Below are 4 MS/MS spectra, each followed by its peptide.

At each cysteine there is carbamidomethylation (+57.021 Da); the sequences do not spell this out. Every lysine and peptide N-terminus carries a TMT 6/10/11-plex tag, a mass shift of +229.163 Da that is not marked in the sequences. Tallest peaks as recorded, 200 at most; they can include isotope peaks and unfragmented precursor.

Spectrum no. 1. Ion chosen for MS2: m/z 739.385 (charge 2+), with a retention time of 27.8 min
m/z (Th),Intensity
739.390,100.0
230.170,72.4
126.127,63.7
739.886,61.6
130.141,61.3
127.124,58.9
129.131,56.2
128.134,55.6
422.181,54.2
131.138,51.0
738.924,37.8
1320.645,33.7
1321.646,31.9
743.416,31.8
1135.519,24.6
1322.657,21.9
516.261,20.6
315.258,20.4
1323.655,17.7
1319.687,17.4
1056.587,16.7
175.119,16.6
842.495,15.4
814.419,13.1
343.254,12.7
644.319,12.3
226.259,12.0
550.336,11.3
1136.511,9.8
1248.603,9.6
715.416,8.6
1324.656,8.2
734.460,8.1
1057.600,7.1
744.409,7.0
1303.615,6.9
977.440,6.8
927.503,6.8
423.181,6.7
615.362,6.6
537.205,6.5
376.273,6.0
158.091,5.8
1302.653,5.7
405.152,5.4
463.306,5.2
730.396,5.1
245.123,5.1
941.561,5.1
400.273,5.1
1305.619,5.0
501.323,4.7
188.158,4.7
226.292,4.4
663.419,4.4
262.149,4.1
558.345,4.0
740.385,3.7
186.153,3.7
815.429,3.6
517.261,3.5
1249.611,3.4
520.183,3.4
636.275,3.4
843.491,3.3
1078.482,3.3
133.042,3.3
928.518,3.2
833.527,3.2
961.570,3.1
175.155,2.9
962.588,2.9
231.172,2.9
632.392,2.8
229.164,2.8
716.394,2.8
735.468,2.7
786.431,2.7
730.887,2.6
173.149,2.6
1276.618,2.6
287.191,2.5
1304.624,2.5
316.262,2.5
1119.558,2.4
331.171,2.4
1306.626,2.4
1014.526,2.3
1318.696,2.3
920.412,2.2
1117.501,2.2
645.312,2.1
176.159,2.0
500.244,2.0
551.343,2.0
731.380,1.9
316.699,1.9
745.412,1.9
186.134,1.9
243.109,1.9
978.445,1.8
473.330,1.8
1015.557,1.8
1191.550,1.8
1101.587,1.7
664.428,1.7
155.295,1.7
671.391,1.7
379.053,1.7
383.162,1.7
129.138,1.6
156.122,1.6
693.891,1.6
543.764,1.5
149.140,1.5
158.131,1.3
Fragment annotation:
cleaved tag 230.17
reporter ion 126.13
reporter ion 130.14
reporter ion 127.12
reporter ion 129.13
reporter ion 128.13
y3 422.18
reporter ion 131.14
b6 743.42
y11 1135.52
a1 315.26
b9 1056.59
y1 175.12
b7 842.50
b1 343.25
y9 977.44
y3 iso1 423.18
b5 615.36
y4 537.21
y1-NH3 158.09
y3-NH3 405.15
y2-NH3 245.12
b8 941.56
b2 400.27
b3 501.32
y2 262.15
b4 558.35
y4-NH3 520.18
y5 636.28
b7 iso1 843.49
y10 1078.48
imm C(cam) 133.04
cleaved tag iso1 231.17
a1 iso1 316.26
y8 920.41
y11-H2O 1117.50
int(GGQ) 243.11
y9 iso1 978.45
a3 473.33
reporter ion 129.14
Plausible peptides:
  IGTGGQVVDCSR, probability 99%
Monoisotopic mass: 1476.7558 Da; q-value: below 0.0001; Protein: E3 ubiquitin-protein ligase SMURF2 (SMURF2, Q9HAU4); Organism: Homo sapiens

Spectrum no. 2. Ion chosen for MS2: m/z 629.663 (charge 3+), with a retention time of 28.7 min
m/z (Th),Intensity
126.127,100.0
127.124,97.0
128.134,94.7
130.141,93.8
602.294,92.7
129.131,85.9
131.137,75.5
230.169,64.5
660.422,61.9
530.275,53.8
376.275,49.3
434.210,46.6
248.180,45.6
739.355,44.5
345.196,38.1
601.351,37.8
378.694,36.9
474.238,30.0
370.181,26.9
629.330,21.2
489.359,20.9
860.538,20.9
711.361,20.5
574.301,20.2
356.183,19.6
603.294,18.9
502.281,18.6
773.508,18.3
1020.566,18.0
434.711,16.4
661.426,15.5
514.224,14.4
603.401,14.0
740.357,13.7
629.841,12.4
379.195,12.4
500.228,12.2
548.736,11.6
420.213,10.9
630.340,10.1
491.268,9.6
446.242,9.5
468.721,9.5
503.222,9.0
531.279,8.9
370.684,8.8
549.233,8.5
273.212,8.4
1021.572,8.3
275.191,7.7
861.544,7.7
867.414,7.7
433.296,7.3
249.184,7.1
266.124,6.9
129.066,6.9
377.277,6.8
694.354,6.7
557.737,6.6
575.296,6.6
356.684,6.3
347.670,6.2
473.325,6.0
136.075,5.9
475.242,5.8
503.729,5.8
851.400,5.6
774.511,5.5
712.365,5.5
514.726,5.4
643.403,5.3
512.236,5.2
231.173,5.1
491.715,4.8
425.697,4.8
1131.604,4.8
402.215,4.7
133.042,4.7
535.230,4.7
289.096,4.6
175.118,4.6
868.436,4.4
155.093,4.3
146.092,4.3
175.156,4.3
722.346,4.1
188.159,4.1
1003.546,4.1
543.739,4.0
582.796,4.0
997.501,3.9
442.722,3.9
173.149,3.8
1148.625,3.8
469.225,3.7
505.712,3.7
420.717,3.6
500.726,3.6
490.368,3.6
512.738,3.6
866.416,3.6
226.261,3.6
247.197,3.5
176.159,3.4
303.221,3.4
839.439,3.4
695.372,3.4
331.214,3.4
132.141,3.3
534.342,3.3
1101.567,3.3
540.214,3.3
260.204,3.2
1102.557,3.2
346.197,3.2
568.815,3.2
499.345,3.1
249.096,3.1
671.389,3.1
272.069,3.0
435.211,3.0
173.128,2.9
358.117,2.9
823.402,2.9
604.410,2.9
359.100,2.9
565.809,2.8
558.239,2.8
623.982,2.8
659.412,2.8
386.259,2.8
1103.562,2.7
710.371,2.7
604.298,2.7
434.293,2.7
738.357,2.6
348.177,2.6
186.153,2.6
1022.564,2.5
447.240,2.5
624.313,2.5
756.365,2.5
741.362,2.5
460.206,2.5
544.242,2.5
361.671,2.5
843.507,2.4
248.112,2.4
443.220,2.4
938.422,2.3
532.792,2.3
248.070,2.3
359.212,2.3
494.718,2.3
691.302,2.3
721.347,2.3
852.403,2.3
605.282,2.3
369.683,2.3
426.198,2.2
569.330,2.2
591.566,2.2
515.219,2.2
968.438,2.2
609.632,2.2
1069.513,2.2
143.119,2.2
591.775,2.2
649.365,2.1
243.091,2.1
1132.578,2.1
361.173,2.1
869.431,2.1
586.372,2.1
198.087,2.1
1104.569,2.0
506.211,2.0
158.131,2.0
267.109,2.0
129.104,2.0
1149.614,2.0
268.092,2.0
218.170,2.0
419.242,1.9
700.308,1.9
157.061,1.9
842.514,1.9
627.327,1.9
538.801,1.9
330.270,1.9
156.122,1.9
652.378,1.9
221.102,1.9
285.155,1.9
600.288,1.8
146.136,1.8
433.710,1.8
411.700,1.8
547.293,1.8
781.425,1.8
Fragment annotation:
reporter ion 126.13
reporter ion 127.12
reporter ion 128.13
reporter ion 130.14
b3 602.29
reporter ion 129.13
reporter ion 131.14
cleaved tag 230.17
y4 660.42
y1 376.28
b5^2+ 434.21
b4 739.36
b1 345.20
b2 474.24
b4^2+ 370.18
y2 489.36
y6 860.54
a4 711.36
a3 574.30
b3 iso1 603.29
y5 773.51
y7 1020.57
b5^2+ iso1 434.71
y4 iso1 661.43
b6^2+ 514.22
y3 603.40
b4 iso1 740.36
b7-H2O^2+ 548.74
a2 446.24
b4^2+ iso1 370.68
b7-H2O^2+ iso1 549.23
y7 iso1 1021.57
y6 iso1 861.54
b5 867.41
int(QH) 266.12
y1 iso1 377.28
b7^2+ 557.74
b2 iso1 475.24
y5 iso1 774.51
a4 iso1 712.37
b6^2+ iso1 514.73
cleaved tag iso1 231.17
b5-NH3^2+ 425.70
y8-NH3 1131.60
imm C(cam) 133.04
int(QC) 289.10
y7-NH3 1003.55
y8 1148.63
b6-NH3^2+ 505.71
reporter ion iso1 132.14
b1 iso1 346.20
b5^2+ iso2 435.21
y8-H2O^2+ 565.81
b7^2+ iso1 558.24
precursor-NH3^3+ 623.98
b3 iso2 604.30
precursor-NH3^3+ iso1 624.31
b4 iso2 741.36
b4-NH3^2+ 361.67
y6-NH3 843.51
int(CS) 248.07
b10-NH3^2+ 691.30
b4-H2O 721.35
b8-H2O^2+ 605.28
b5-NH3^2+ iso1 426.20
b4-H2O^2+ 361.17
y3-NH3 586.37
b6-NH3^2+ iso1 506.21
int(LGN) 285.16
Plausible peptides:
  DEQHQCSLGNLK, probability 99%
Monoisotopic mass: 1885.9722 Da; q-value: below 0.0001; Protein: Extended synaptotagmin-2 (ESYT2, A0FGR8); Organism: Homo sapiens

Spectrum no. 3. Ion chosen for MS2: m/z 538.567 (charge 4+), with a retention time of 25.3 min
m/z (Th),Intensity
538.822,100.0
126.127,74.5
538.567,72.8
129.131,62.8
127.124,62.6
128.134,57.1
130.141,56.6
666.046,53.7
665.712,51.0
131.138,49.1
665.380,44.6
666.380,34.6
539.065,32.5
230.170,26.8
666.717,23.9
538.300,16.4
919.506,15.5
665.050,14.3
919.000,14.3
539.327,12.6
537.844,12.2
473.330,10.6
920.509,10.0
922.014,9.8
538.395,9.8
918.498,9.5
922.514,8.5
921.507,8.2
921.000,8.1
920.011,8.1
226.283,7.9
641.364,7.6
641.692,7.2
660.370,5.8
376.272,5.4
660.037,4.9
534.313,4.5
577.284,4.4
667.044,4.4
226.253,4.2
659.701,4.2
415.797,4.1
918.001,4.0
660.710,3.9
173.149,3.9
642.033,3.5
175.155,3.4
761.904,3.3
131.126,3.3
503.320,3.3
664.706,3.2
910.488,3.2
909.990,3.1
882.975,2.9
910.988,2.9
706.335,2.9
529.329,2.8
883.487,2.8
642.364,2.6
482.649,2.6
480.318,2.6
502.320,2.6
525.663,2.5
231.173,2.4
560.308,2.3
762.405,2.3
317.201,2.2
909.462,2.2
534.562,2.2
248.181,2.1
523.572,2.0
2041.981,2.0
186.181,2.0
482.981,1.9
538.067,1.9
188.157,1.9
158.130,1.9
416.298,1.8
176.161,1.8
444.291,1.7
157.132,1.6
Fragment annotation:
precursor^4+ iso1 538.82
reporter ion 126.13
precursor^4+ 538.57
reporter ion 129.13
reporter ion 127.12
reporter ion 128.13
reporter ion 130.14
reporter ion 131.14
cleaved tag 230.17
y2 473.33
y1 376.27
precursor-NH3^4+ 534.31
b3 577.28
y3^2+ 415.80
b4 706.34
y6^3+ 482.65
y4^2+ 480.32
y7^3+ 525.66
cleaved tag iso1 231.17
b8^3+ 560.31
b1 317.20
precursor-NH3^4+ iso1 534.56
y6^3+ iso1 482.98
y3^2+ iso1 416.30
Plausible peptides:
  SMEEEKEKPK, probability 99%
Monoisotopic mass: 2150.2428 Da; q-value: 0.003; Protein: Androgen-induced gene 1 protein (AIG1, Q9NVV5); Organism: Homo sapiens

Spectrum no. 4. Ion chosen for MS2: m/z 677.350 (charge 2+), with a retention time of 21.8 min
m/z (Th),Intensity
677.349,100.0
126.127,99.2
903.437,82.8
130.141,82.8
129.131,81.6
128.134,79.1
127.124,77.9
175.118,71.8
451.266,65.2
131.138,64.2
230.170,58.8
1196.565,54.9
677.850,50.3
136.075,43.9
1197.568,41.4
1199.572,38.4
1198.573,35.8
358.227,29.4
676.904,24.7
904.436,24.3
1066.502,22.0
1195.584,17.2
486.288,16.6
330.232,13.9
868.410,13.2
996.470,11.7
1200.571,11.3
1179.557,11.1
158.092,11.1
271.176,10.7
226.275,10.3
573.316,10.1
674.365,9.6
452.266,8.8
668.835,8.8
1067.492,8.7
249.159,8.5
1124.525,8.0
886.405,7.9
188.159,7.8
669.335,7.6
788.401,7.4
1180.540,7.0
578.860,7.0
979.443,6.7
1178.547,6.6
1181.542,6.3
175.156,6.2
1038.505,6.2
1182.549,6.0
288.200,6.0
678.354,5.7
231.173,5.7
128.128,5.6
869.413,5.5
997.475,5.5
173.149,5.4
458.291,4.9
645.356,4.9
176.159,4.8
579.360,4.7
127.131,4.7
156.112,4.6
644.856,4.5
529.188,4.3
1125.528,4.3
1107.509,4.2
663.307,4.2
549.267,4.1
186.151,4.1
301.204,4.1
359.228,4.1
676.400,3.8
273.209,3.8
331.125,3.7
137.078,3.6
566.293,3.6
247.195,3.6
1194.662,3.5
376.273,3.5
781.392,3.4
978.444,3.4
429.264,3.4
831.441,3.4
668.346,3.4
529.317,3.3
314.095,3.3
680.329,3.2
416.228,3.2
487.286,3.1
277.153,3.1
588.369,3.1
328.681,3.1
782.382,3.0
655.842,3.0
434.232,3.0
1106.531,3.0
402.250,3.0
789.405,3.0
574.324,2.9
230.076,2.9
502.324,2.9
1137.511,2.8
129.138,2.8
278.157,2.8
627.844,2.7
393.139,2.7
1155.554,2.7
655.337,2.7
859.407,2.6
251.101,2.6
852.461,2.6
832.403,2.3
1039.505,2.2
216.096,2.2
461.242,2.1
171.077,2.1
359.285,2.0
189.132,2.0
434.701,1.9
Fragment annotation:
precursor^2+ 677.35
reporter ion 126.13
b6 903.44
reporter ion 130.14
reporter ion 129.13
reporter ion 128.13
reporter ion 127.12
y1 175.12
y3 451.27
reporter ion 131.14
cleaved tag 230.17
precursor^2+ iso1 677.85
imm Y 136.08
b1 358.23
b6 iso1 904.44
b7 1066.50
b2 486.29
a1 330.23
y7 868.41
y8 996.47
y1-NH3 158.09
y2-NH3 271.18
b3 573.32
b4 674.37
y3 iso1 452.27
precursor-NH3^2+ 668.84
int(YI-CO) 249.16
b6-NH3 886.41
precursor-NH3^2+ iso1 669.34
b5 788.40
y8-NH3 979.44
a7 1038.51
y2 288.20
precursor^2+ iso2 678.35
cleaved tag iso1 231.17
reporter ion 128.13
y7 iso1 869.41
y8 iso1 997.48
a2 458.29
reporter ion 127.13
y5-NH3 663.31
y4-NH3 549.27
b1 iso1 359.23
int(TND) 331.13
imm Y iso1 137.08
y4 566.29
y6 781.39
y8-H2O 978.44
precursor-H2O^2+ 668.35
y5 680.33
int(YI) 277.15
y3-NH3 434.23
b5 iso1 789.41
b3 iso1 574.32
int(ND) 230.08
reporter ion 129.14
int(NDY) 393.14
a7 iso1 1039.51
int(QS) 216.10
Plausible peptides:
  QQSTNDYIR, probability 99%
Monoisotopic mass: 1352.6887 Da; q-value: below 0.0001; Protein: CKLF-like MARVEL transmembrane domain-containing protein 4 (CMTM4, Q8IZR5); Organism: Homo sapiens

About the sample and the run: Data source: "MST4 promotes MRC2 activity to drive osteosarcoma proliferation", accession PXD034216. Organism of origin: Homo sapiens. Conditions of this sample: strain: SaOS-2; material: osteosarcoma cells; tmt mix: MST4 overexpression and empty vector control, three replicates each. Protease used: trypsin. Instrument = Orbitrap Fusion; fragmentation = HCD.